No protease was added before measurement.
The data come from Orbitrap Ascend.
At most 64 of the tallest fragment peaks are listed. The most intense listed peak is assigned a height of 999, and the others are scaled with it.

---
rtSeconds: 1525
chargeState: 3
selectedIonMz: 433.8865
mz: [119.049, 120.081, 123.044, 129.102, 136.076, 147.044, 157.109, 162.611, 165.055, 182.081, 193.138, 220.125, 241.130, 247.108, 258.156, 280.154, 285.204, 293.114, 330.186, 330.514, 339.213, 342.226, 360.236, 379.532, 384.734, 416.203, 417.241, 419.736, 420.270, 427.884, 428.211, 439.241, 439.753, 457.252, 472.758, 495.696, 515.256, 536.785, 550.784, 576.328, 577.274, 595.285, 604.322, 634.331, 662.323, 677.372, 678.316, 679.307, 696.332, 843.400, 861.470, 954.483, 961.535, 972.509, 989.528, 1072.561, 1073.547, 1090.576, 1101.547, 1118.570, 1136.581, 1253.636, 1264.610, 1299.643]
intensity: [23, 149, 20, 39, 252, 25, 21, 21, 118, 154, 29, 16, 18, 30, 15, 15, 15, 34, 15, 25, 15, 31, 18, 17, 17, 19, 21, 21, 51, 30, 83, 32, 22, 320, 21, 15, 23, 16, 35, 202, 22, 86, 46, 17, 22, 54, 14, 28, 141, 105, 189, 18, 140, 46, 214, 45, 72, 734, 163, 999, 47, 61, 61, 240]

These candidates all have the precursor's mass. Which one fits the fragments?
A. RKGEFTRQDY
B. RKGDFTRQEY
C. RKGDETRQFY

Best fit: B

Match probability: 0.99
Peak identities:
imm(F) 120.08
imm(Y) 136.08
b3-H2O++ 162.61
y1 182.08
b4-H2O++ 220.13
int TR 258.16
b2 285.20
y2-H2O 293.11
b3 342.23
parent-H2O+++ 427.88
parent-NH3+++ 428.21
b4-H2O 439.24
b4 457.25
int TRQE 515.26
b9-H2O++ 550.78
a5 576.33
y4-H2O 577.27
y4 595.29
b5 604.32
y5-H2O 678.32
y5-NH3 679.31
y5 696.33
y6 843.40
b7 861.47
a8 961.54
b8-NH3 972.51
b8 989.53
a9 1090.58
b9-NH3 1101.55
b9 1118.57
parent 1299.64